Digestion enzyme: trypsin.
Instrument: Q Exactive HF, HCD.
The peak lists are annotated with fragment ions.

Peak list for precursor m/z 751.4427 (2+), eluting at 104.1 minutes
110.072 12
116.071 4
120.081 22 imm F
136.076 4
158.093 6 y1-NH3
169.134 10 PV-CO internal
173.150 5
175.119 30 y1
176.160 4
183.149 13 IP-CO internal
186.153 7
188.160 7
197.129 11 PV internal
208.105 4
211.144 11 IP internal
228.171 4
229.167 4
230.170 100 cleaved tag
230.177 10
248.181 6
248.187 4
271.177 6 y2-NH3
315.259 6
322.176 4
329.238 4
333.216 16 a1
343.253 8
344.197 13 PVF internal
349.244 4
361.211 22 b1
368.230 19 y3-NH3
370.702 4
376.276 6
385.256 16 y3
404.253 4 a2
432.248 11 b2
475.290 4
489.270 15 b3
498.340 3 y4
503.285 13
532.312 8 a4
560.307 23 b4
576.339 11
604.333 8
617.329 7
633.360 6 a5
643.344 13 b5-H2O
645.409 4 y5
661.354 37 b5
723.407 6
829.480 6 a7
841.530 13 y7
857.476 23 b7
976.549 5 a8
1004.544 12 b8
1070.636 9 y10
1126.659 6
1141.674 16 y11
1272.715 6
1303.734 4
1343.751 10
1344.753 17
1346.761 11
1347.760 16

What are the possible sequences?
[+229.1629]-MAGATPVFIPLR [0.99]